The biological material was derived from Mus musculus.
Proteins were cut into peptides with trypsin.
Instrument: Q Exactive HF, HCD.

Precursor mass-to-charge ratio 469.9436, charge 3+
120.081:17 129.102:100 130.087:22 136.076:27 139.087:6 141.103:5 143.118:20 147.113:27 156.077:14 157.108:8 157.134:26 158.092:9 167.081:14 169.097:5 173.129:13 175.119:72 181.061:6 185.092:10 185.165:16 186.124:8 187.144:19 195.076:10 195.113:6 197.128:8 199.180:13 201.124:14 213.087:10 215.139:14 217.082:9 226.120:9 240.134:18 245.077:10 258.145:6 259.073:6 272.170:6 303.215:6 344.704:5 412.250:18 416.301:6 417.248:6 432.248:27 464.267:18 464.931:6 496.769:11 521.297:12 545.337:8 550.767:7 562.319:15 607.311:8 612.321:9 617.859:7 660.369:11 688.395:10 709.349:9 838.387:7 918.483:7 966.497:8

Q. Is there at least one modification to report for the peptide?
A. Nope.

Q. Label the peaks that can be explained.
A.
175.119: y1 +R
303.215: y2 +K
416.301: y3 +L
545.337: y4 +E
660.369: y5 +D
157.108: b2(2+) +RR
432.248: b7(2+)
496.769: b8(2+) +E
158.092: y1-17
521.297: b4-17
464.267: prec-17(3+)

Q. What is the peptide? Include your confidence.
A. RRPQPLDELKR, probability 0.99

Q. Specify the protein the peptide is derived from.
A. MISP family member 3 (Misp3, A0A087WQ89), residues 91 to 101.

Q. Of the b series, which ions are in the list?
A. b2, b7 and b8.

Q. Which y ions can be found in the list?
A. y1, y2, y3, y4 and y5.